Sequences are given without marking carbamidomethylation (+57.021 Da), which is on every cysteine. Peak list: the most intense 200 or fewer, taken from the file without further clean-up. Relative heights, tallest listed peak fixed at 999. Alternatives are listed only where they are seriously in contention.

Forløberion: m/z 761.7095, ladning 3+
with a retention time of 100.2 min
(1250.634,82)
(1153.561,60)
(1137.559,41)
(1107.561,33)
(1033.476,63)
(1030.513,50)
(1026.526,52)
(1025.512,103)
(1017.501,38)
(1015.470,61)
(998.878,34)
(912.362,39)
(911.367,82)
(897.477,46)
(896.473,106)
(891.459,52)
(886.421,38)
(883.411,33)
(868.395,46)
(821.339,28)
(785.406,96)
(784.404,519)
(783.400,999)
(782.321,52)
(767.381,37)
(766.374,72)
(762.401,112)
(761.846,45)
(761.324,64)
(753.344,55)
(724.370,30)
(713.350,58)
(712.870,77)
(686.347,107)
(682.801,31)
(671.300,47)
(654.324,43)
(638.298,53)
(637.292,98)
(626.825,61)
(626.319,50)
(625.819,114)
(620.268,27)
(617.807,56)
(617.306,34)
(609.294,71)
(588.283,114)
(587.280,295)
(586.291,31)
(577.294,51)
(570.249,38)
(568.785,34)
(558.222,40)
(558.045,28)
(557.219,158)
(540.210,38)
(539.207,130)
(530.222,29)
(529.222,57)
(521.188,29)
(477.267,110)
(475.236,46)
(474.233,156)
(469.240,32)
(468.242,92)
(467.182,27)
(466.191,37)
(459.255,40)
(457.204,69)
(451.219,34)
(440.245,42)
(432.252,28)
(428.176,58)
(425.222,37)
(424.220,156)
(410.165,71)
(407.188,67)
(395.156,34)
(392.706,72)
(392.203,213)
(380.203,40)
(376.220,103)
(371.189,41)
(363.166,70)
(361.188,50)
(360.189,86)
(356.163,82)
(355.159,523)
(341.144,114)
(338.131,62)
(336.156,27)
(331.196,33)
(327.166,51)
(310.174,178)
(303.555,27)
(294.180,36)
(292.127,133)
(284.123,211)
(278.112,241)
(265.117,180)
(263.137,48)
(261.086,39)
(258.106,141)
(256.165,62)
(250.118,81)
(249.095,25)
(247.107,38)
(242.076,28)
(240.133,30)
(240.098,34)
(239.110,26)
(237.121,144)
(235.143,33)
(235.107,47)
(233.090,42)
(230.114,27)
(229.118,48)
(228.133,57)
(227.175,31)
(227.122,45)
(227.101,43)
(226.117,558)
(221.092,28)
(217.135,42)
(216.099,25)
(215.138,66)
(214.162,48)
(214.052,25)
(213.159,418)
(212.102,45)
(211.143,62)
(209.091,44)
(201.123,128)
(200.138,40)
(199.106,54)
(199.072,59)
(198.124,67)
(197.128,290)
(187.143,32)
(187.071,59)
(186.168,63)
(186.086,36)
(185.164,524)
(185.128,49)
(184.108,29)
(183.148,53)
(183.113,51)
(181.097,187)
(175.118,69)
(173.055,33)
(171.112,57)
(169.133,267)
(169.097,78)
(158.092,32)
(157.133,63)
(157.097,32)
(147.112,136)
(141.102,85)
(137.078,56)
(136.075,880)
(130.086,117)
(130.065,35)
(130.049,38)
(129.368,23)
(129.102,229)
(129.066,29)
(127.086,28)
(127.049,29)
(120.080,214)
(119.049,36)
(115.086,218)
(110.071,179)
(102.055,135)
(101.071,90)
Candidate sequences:
1. LVYTPEDGSAPQEIPVYNYK [99%]
Elemental formula: C105H155N23O34; Bond coverage: 13 of 19; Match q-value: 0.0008
Ions assigned:
- 147.112: y1
- 310.174: y2
- 424.220: y3
- 587.280: y4
- 686.347: y5
- 783.400: y6
- 392.203: y6++
- 896.473: y7
- 1025.512: y8
- 577.294: y9++
- 1250.634: y10
- 625.819: y10++
- 213.159: b2
- 376.220: b3
- 477.267: b4
- 1033.476: b10
- 129.102: y1-H2O
- 130.086: y1-NH3
- 407.188: y3-NH3
- 570.249: y4-NH3
- 766.374: y6-NH3
- 568.785: y9-NH3++
- 617.306: y10-NH3++
- 459.255: b4-H2O
- 1015.470: b10-H2O
- 185.164: a2
- 355.159: PQE internal
- 360.189: PVY internal
- 371.189: QEI internal
- 468.242: PQEI internal
- 474.233: PVYN internal
- 557.219: PEDGSA internal
- 637.292: PVYNY internal
- 101.071: imm(Q)
- 102.055: imm(E)
- 136.075: imm(Y)
- 137.078: imm(Y) isotope
- 186.168: a2 isotope
- 214.162: b2 isotope
- 356.163: PQE internal isotope
- 392.706: y6++ isotope
- 425.222: y3 isotope
- 475.236: PVYN internal isotope
- 558.222: PEDGSA internal isotope
- 588.283: y4 isotope
- 626.319: y10++ isotope
- 626.825: y10++ 2nd isotope
- 638.298: PVYNY internal isotope
- 767.381: y6-NH3 isotope
- 784.404: y6 isotope
- 785.406: y6 2nd isotope
- 897.477: y7 isotope

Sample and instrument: Proteins were proteolysed with trypsin. Which instrument and fragmentation? Q Exactive and HCD.